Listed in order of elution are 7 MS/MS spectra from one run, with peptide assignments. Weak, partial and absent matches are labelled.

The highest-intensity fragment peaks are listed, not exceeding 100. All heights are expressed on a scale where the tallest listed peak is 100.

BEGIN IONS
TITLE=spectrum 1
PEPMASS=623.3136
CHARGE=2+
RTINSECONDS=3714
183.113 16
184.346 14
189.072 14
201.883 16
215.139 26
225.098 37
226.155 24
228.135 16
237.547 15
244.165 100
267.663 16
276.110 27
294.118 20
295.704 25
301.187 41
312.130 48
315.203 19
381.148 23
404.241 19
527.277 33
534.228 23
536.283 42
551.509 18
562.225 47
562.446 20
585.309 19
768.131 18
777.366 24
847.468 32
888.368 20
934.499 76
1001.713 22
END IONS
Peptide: SSHSYIQQAPK
Estimated probability: 99%
Elemental formula: C54H84N16O18
Error: -1.8 ppm
Bonds covered: 6 of 10
Protein: SPOR domain-containing protein (CT1827, Q8KBG0)
Neutral mass: 1244.613 Da
Matched peaks: internal-SH (225.098), y2-H2O (226.155), y2 (244.165), b3-H2O (294.118), b3 (312.130), y3 (315.203), b4-H2O (381.148), y9-H2O^2+ (527.277), a5 (534.228), y9^2+ (536.283), b5 (562.225), y7 (847.468), y8 (934.499)

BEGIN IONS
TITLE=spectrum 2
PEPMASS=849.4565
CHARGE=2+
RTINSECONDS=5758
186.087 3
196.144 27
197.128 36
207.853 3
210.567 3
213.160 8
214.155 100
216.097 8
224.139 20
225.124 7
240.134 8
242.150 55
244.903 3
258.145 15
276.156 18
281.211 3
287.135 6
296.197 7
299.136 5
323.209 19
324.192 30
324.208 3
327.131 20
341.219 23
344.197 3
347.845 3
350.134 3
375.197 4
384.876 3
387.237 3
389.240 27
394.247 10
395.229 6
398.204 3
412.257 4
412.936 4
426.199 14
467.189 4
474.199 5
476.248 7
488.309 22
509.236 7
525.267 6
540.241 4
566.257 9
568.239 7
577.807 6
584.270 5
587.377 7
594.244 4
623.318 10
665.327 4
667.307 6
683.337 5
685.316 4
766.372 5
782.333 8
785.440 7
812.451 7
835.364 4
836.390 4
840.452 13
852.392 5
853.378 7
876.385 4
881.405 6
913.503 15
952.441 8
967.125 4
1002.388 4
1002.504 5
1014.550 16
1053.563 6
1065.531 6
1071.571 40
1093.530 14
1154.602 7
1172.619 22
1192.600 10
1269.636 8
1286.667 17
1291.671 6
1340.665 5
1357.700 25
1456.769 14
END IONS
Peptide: QIVANTGTTD(-h2o)GAVVLEK
Estimated probability: 80%
Neutral mass: 1696.898 Da
Matched peaks: internal-AN (186.087), internal-IV (213.160), a2 (214.155), internal-NT (216.097), b2-H2O (224.139), b2-NH3 (225.124), b2 (242.150), y2-H2O (258.145), y2 (276.156), internal-ANT (287.135), b3-H2O (323.209), b3-NH3 (324.192), internal-TD(-h2o)GA (327.131), b3 (341.219), y3 (389.240), b4-H2O (394.247), b4-NH3 (395.229), b4 (412.257), y4 (488.309), y12-H2O^2+ (577.807), y5 (587.377), y8 (812.451), prec-H2O^2+ (840.452), y9 (913.503), y10 (1014.550), y11-H2O (1053.563), y11 (1071.571), b12-H2O (1093.530), y12-H2O (1154.602), y12 (1172.619), b13-H2O (1192.600), y13-NH3 (1269.636), y13 (1286.667), b14-H2O (1291.671), y14-NH3 (1340.665), y14 (1357.700), y15 (1456.769)

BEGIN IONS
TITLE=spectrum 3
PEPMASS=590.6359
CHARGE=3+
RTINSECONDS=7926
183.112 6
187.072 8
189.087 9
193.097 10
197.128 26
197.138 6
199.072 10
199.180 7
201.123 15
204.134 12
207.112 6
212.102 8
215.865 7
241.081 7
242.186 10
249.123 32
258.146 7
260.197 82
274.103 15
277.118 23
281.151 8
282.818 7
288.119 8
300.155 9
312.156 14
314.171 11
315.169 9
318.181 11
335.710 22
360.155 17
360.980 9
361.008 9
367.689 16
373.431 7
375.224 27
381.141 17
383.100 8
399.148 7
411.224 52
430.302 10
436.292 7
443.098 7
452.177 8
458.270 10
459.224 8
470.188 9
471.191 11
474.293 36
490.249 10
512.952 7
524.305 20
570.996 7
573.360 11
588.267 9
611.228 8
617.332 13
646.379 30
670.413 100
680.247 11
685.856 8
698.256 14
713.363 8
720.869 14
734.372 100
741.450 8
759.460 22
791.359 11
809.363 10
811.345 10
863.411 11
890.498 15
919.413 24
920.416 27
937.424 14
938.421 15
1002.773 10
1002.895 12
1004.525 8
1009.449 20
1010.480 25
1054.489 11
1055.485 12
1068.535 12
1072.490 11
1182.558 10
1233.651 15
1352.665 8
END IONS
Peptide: ESIAEGSLAGYPVVDLK plus a sodium ion in place of a proton (+21.982 Da), site not determined
Estimated probability: 90%
Protein: Elongation factor G (fusA-2, Q8KG26)
Neutral mass: 1768.886 Da
Matched peaks: a2 (189.087), b2-H2O (199.072), y2-H2O (242.186), internal-GSL (258.146), y2 (260.197), b3-H2O (312.156), internal-VVD (314.171), y6^2+ (335.710), y3 (375.224), internal-PVVD (411.224), y4 (474.293), internal-PVVDL (524.305), y5 (573.360), y6 (670.413), y14^2+ (720.869), b8-H2O (791.359), b8 (809.363), y8 (890.498), b10-H2O (919.413), b10-H2O isotope (920.416), b10 (937.424), b10 isotope (938.421), y13-NH3 (1352.665)

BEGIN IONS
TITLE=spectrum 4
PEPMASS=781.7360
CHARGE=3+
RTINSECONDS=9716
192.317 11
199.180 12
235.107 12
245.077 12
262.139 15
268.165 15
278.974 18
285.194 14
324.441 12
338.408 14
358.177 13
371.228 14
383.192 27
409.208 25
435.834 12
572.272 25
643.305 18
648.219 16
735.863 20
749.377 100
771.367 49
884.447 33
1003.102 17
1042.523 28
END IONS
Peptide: AIKLEPGLDEAYSALGAAYFDK at M+1
Estimated probability: 90%
Elemental formula: C108H164N24O34
Bonds covered: 7 of 21
Protein: TPR domain protein (CT1837, Q8KBF0)
Neutral mass: 2342.186 Da (M+1 peak)
Matched peaks: y2 (262.139), internal-PGL (268.165), internal-KLE (371.228), internal-PGLD (383.192), y3 (409.208), y4 (572.272), y5 (643.305), y7 (771.367), y8 (884.447), y10 (1042.523)

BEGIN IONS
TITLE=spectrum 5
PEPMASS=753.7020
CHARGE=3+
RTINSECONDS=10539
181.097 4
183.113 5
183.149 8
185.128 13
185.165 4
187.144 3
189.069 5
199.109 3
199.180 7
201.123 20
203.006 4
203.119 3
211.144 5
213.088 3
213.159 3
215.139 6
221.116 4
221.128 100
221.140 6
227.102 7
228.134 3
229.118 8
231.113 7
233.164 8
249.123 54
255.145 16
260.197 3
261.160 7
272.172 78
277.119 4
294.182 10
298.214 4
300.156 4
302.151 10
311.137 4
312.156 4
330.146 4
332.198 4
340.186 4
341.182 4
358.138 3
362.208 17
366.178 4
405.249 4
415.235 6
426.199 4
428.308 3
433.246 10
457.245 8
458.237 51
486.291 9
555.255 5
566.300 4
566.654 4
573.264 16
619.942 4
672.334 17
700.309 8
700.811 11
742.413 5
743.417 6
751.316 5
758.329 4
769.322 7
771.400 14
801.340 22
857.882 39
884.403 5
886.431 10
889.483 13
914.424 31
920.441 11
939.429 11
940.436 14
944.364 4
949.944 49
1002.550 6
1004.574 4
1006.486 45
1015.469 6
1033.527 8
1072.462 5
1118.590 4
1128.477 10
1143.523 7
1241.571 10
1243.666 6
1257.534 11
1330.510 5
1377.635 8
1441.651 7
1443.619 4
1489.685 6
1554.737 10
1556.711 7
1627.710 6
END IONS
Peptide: ANSGHTGGSLGMADIFTALYFK at M+1
Estimated probability: 75%
Neutral mass: 2258.084 Da (M+1 peak)
Matched peaks: y2 (294.182), y3 (457.245), y6 (742.413), y6 isotope (743.417), b9-H2O (751.316), b9 (769.322), y7 (889.483), b11 (939.429), b11 isotope (940.436)

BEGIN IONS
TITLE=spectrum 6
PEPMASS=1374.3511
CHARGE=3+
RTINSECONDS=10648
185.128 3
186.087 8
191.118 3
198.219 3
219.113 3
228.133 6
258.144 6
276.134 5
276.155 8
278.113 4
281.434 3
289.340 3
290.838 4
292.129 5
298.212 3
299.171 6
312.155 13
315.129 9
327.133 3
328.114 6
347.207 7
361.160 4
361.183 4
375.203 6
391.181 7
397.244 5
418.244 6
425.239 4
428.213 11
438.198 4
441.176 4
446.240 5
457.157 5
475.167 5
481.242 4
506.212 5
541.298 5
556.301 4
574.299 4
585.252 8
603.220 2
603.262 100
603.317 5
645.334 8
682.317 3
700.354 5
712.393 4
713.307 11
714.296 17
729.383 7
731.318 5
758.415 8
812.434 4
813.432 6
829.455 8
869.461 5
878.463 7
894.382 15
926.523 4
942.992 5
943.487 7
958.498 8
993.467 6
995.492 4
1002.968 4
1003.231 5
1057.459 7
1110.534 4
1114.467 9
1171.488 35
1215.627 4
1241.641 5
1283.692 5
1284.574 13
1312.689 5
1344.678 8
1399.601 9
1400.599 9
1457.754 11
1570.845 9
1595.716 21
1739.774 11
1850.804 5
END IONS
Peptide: FAGVAQALAEKEELINAELIAAQGSPVDIGGYYQPDDEK at M+1
Estimated probability: 98%
Elemental formula: C183H283N45O63
Bonds covered: 27 of 38
Protein: Isocitrate dehydrogenase [NADP] (icd, Q8KFH5)
Neutral mass: 4120.031 Da (M+1 peak)
Matched peaks: internal-AL (185.128), internal-NA (186.087), a2 (191.118), b2 (219.113), internal-IN (228.133), y2-H2O (258.144), b3 (276.134), y2 (276.155), internal-GGY (278.113), internal-YQ (292.129), internal-LIA (298.212), internal-VAQ (299.171), internal-PVD (312.155), internal-NAE (315.129), internal-YY (327.133), internal-PDD (328.114), a4 (347.207), b4 (375.203), y3 (391.181), a5 (418.244), internal-PVDI (425.239), internal-INAE (428.213), internal-GGYY (441.176), b5 (446.240), internal-PDDE (457.157), y4 (506.212), b6 (574.299), y5-H2O (585.252), y5 (603.262), b7 (645.334), y6-H2O (713.307), y6-NH3 (714.296), b14^2+ (729.383), y6 (731.318), b8 (758.415), b9-NH3 (812.434), b9-NH3 isotope (813.432), b9 (829.455), b17-H2O^2+ (869.461), b17^2+ (878.463), y7 (894.382), b18^2+ (942.992), b18^2+ isotope (943.487), b10 (958.498), y9 (1114.467), y10 (1171.488), b12 (1215.627), y11 (1284.574), b13 (1344.678), y12 (1399.601), y12 isotope (1400.599), b14 (1457.754), b15 (1570.845), y14 (1595.716), y16 (1739.774), y17-NH3 (1850.804)

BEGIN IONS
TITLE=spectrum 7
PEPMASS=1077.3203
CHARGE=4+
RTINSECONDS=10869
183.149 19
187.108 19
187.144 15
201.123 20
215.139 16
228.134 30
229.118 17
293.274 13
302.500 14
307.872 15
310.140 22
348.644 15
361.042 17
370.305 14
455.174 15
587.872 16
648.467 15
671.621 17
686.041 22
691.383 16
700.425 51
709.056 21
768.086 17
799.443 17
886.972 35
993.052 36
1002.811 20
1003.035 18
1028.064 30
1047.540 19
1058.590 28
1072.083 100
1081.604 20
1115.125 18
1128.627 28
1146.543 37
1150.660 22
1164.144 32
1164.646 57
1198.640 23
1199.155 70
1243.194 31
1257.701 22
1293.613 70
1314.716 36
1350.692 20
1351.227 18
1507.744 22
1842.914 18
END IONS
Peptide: LKGPNRPVVPEQDRADVLSALASVDAVTLFDDDTPETLIK at M+1
Estimated probability: 90%
Elemental formula: C189H310N50O64
Bonds covered: 12 of 39
Protein: D-glycero-beta-D-manno-heptose 1-phosphate adenylyltransferase (CT0209, Q8KFW1)
Neutral mass: 4305.252 Da (M+1 peak)
Matched peaks: internal-SV (187.108), y3^2+ (187.144), internal-LS (201.123), internal-TL (215.139), b19^3+ (691.383), y6 (700.425), b16^2+ (886.972), b18^2+ (993.052), b19-NH3^2+ (1028.064), b20^2+ (1072.083), b21^2+ (1128.627), y10 (1146.543), b22^2+ (1164.144), b22^2+ isotope (1164.646), b23-H2O^2+ (1198.640), b23-NH3^2+ (1199.155), y11 (1293.613), b25^2+ (1314.716), y13 (1507.744), b35-H2O^2+ (1842.914)

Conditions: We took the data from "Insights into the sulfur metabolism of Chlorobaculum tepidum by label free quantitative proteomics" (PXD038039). Sampled organism(s): Chlorobaculum tepidum TLS. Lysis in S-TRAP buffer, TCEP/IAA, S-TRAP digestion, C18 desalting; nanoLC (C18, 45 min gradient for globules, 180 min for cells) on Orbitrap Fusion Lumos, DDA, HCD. The sample: material: whole cell lysate; time: 40 hours post incubation. The peptides come from proteins digested with trypsin. Fragmentation by HCD.